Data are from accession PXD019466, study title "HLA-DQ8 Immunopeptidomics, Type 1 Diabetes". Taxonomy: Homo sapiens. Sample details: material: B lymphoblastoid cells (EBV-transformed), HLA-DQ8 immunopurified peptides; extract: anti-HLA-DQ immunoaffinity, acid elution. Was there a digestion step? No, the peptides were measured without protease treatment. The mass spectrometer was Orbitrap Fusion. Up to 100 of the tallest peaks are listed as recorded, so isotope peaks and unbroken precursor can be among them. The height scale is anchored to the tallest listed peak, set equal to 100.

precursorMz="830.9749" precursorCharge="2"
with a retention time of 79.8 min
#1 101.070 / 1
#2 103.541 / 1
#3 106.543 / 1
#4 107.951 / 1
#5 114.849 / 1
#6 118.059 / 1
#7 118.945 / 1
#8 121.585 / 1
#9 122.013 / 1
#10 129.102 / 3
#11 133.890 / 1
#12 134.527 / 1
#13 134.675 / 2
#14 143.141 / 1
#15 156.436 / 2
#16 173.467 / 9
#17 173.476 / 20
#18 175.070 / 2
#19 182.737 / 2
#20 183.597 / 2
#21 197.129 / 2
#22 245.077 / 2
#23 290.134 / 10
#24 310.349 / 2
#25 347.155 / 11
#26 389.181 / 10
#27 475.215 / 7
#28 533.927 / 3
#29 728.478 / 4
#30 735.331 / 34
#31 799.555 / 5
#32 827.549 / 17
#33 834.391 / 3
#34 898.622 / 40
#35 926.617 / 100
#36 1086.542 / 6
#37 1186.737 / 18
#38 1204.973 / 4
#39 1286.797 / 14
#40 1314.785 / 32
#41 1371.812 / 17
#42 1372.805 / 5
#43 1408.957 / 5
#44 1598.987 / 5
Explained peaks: [(290.134, "y3"), (347.155, "y4"), (475.215, "y5"), (735.331, "y7"), (834.391, "y8"), (728.478, "b6"), (827.549, "b7"), (926.617, "b8"), (1186.737, "b10"), (1314.785, "b11"), (1371.812, "b12"), (175.070, "y2-H2O"), (799.555, "a7"), (898.622, "a8"), (1286.797, "a11"), (197.129, "VP internal"), (389.181, "PYQ internal"), (101.070, "immonium Q"), (1372.805, "b12 iso1")]
Candidates, best first:
1. LFLVRVVVPYQGPSS	high, 90%
Mods: none | Explained intensity: 81% | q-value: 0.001 | From protein: Sortilin-related receptor (SORL1, Q92673) | Species: Homo sapiens | Measured neutral mass: 1659.935 Da